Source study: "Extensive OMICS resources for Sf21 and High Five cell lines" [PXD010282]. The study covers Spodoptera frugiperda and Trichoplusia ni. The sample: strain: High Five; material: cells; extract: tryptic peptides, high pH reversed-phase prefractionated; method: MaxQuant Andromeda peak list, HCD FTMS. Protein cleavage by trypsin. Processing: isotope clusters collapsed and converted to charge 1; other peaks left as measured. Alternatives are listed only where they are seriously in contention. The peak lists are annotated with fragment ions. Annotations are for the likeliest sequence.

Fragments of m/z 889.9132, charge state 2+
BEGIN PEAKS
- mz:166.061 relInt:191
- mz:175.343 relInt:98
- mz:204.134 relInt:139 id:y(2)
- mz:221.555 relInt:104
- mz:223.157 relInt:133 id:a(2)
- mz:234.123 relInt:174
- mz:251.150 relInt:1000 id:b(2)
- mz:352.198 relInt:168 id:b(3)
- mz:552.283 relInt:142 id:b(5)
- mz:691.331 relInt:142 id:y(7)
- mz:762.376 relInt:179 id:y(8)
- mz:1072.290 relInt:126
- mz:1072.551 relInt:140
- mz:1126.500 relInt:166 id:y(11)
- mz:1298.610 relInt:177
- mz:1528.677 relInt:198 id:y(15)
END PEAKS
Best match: IHTEATSYNAGDTVDGK, 0.99
Modified residues: none
Molecular formula: C74H115N21O30
Precursor mass error: -0.0 ppm
Explained intensity: 69%
Cleavages seen: 7 of 16
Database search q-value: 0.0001
Protein match: Probable RNA-binding protein CG14230 (LOC113495090, A0A7E5VMD2)
Stretches of unproven order: I1-H2, E4-A5, S7-N9, G11-D15, G16-K17